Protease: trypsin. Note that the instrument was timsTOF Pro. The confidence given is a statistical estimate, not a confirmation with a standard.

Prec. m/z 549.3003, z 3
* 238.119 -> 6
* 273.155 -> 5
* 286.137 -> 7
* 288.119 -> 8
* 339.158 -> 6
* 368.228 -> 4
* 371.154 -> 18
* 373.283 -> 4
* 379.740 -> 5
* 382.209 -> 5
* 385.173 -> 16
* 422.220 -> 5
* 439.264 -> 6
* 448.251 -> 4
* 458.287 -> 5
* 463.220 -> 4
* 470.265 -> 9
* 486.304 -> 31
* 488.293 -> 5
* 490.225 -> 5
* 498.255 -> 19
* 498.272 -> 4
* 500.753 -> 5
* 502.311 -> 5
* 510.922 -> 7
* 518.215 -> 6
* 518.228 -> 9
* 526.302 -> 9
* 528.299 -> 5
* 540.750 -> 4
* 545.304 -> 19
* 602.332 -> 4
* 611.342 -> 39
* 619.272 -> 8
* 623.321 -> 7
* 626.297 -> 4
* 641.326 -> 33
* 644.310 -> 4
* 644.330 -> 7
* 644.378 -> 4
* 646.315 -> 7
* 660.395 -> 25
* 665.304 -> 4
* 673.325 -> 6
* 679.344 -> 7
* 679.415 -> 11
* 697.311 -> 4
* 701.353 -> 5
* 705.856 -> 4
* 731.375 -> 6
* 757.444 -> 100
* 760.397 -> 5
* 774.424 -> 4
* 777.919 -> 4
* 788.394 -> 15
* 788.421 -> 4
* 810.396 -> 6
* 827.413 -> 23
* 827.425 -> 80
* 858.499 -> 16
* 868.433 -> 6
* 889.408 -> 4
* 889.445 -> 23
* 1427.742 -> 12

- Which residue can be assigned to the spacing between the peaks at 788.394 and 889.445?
  Taking the difference yields 101.051, in agreement with threonine (T), residue mass 101.048.

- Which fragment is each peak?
  757.444 y7; 611.342 internal-PSAEII; 641.326 b7; 660.395 y6; 889.445 b9; 498.255 internal-PSAEI; 371.154 internal-PASD; 858.499 y8; 385.173 internal-PSAE; 788.394 b8; 526.302 b6; 518.228 internal-PASDF; 288.119 internal-SAE; 619.272 internal-PASDFT; 679.344 y13-H2O++; 623.321 b7-H2O; 439.264 b5; 760.397 a8; 368.228 b4; 373.283 y3

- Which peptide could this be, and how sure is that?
  KAAPASDFTPSAEIIK
P(correct): 99%

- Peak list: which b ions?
  b4, b5, b6, b7, b8 and b9.

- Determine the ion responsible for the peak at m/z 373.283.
  The ion observed at m/z 373.283 is y3. It represents the last 3 residues (IIK), charge 1+.